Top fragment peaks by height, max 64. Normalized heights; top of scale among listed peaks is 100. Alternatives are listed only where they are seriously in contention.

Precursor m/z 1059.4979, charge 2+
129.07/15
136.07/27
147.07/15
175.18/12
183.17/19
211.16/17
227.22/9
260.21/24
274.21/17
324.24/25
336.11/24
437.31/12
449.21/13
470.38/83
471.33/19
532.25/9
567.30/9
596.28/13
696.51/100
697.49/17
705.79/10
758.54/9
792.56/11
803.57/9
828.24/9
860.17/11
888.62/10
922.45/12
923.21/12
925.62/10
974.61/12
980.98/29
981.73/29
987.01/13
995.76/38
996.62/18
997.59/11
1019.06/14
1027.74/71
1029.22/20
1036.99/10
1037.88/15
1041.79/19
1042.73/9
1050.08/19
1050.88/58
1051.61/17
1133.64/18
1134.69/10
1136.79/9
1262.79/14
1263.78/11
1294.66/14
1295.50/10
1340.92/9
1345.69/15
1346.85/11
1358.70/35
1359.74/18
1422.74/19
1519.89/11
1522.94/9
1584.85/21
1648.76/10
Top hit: DGYLM(+15.99)LM(+15.99)EHANDPEPLLK
Match confidence: 0.99
Elemental formula: C92H144N22O31S2 | Calculated monoisotopic mass: 2116.9809 Da | Explained intensity: 45% | Organism: Toxoplasma gondii | Neutral mass: 2116.981 Da
Peak identities: 147.07: y1 | 260.21: y2 | 470.38: y4 | 696.51: y6 | 925.62: y8 | 996.62: y9 | 1133.64: y10 | 567.30: y10^2 | 1262.79: y11 | 1522.94: y13 | 336.11: b3 | 449.21: b4 | 596.28: b5 | 1422.74: b12 | 1648.76: b14 | 129.07: y1-18 | 1050.88: parent-18^2 | 136.07: immonium Y | 471.33: y4+i | 697.49: y6+i | 997.59: y9+i | 1134.69: y10+i | 1263.78: y11+i

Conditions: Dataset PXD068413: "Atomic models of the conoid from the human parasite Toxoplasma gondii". The biological material was derived from Toxoplasma gondii. The protease used was trypsin. Which instrument? Orbitrap Eclipse. Fragment masses are of low resolution, good to about 0.5 m/z.